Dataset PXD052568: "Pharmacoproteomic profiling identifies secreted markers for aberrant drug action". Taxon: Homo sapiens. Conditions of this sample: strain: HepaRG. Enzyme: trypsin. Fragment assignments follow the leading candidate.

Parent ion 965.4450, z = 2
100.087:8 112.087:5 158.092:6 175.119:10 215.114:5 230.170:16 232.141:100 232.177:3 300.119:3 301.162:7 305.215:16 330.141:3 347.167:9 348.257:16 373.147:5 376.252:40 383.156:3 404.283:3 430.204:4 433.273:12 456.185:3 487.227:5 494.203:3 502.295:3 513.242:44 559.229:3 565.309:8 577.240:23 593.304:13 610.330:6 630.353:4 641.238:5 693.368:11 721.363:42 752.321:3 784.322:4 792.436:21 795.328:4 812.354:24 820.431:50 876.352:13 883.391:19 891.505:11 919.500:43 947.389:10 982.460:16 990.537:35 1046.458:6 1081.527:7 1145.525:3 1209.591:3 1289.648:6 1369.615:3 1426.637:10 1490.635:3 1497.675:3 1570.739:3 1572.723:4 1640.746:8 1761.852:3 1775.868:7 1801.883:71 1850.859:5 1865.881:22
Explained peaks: 112.087 = Imm-R-17, 158.092 = y1-17, 175.119 = y1, 215.114 = y2-17, 232.141 = y2, 300.119 = int(PSD), 305.215 = tag ion, 330.141 = y3-17, 347.167 = y3, 348.257 = a1, 376.252 = b1, 430.204 = y4-64, 433.273 = b2, 494.203 = y4, 565.309 = a3, 577.240 = y5-64, 593.304 = b3, 641.238 = y5, 693.368 = a4, 721.363 = b4, 792.436 = a5, 820.431 = b5, 876.352 = y8-64, 891.505 = a6, 919.500 = b6, 947.389 = y9-64, 990.537 = b7, 1046.458 = y10-64, 1145.525 = y11-64, 1289.648 = b10, 1490.635 = y14-64
Rank 1: (+304.21)-AGC(+57.02)QVVAPSDM(+15.99)M(+15.99)DGR 99%
Chemical formula: C70[13C]7H129N21[15N]2O28S3 | Share of listed intensity explained: 62%